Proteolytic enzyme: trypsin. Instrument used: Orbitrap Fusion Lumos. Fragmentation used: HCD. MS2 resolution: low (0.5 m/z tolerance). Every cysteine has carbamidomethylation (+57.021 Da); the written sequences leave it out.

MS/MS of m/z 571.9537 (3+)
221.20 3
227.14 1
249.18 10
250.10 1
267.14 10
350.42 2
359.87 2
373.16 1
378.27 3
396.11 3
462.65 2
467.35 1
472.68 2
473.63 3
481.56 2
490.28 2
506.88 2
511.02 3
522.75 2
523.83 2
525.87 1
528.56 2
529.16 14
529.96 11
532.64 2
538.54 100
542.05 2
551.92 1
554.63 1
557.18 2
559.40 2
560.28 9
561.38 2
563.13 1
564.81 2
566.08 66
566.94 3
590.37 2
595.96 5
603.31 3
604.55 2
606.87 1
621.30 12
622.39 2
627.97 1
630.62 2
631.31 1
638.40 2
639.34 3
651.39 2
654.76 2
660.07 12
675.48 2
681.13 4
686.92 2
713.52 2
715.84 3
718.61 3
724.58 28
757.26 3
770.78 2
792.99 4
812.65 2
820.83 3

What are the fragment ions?
249.18 -> b2-H2O, 267.14 -> b2, 396.11 -> b3, 529.16 -> y12^3+, 538.54 -> y8^2+, 566.08 -> parent-H2O^3+, 590.37 -> y4-NH3, 595.96 -> y9^2+, 621.30 -> b5-H2O, 622.39 -> b5-H2O isotope, 639.34 -> b5, 660.07 -> y10^2+, 724.58 -> y11^2+, 792.99 -> y12^2+

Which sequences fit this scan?
EHEKDPGWQYLRR [firm, 99%]

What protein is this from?
Myosin-4 (unc-54, P02566), residues 2 to 14.

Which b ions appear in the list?
b2, b3 and b5.

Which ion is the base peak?
Identity of m/z 538.54: y8^2+ - the last 8 residues (PGWQYLRR), charge 2+.

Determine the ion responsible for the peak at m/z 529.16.
The ion at m/z 529.16 is y12^3+, corresponding to the last 12 residues (HEKDPGWQYLRR), charge 3+.